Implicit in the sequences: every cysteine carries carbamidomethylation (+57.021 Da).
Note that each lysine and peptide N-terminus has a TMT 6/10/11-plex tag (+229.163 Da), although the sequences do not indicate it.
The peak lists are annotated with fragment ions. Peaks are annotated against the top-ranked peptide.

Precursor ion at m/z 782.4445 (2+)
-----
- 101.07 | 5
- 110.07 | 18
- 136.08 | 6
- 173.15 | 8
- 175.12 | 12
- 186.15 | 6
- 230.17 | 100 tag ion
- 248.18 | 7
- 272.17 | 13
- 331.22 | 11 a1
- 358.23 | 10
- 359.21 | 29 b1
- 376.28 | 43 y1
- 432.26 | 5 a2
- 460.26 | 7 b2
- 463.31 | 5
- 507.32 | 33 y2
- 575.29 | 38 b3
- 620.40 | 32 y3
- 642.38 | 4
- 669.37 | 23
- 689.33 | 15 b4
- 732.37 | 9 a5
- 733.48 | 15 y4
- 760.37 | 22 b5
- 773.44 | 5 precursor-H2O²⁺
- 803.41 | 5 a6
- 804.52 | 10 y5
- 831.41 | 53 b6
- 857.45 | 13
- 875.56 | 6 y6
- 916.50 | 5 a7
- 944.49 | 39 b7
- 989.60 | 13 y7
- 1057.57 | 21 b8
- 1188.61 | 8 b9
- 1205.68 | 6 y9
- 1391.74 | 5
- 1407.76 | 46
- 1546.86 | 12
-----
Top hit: ETDNAAIIMK
Est. probability: 99%
Formula: C62[13C]8H120N14[15N]2O21S
Calculated monoisotopic mass: 1562.8744 Da
Precursor error: +0.0 ppm
Backbone bonds with an ion: 9 of 9
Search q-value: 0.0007
Residues whose order the peaks leave open: none

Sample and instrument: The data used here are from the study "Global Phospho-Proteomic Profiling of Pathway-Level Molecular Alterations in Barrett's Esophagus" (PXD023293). Species: Homo sapiens. Recorded for this sample: material: esophageal biopsy; multiplexed: Barrett's esophagus, paired adjacent normal and non-Barrett's control biopsies. The digesting enzyme was trypsin. Analysis was carried out on Q Exactive HF-X. Peaks come from MaxQuant's processed lists, in which most multiply charged fragments are given as 1+.